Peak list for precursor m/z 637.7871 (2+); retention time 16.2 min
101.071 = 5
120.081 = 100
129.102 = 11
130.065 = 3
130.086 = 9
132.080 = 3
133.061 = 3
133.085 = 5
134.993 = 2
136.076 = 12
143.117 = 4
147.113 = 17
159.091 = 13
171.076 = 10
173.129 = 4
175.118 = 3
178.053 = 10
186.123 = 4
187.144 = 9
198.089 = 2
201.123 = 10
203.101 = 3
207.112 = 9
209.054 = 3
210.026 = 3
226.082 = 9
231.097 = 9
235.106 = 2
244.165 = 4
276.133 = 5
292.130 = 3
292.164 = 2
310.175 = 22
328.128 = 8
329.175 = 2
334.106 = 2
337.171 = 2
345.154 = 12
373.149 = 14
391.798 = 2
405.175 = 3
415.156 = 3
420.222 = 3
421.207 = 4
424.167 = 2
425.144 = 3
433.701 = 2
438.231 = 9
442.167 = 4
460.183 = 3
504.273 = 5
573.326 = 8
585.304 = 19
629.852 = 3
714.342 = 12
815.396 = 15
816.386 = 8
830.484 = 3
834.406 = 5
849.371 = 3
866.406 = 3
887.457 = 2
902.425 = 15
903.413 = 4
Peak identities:
101.07  imm. Q
120.08  imm. F
129.10  y1-H2O+
130.09  y1-NH3+
136.08  imm. Y
147.11  y1+
198.09  a2+
203.10  int. TE-CO
207.11  int. FS-CO
209.05  b2-NH3+
226.08  b2+
231.10  int. TE
235.11  int. FS
276.13  int. FQ
292.13  int. QY
292.16  y2-H2O+
310.18  y2+
345.15  a3+
373.15  b3+
405.18  int. EFQ
420.22  y3-H2O+
421.21  y3-NH3+
438.23  y3+
442.17  b4-H2O+
460.18  b4+
585.30  y4+
714.34  y5+
815.40  y6+
902.43  y7+
Best hit: (-17.03)-QNFSTEFQYK (almost certain)
PTMs: cyclisation to pyroglutamate on the N-terminus; Elemental formula: C59H79N13O19; Share of listed intensity explained: 68%; Backbone bonds with an ion: 8 of 9; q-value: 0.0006; From protein: Mitochondrial outer membrane protein porin (porA, Q01501); Residues: 102-111; Order taken from the database: Q1-N2

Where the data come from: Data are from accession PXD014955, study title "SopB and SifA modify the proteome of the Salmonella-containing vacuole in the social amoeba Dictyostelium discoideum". Organisms in this study: Dictyostelium discoideum and Salmonella enterica subsp. enterica serovar Typhimurium str. 14028S. Sample conditions: fraction: gel slice 1. The sample was digested using trypsin. MS instrument: Q Exactive | fragmentation: HCD.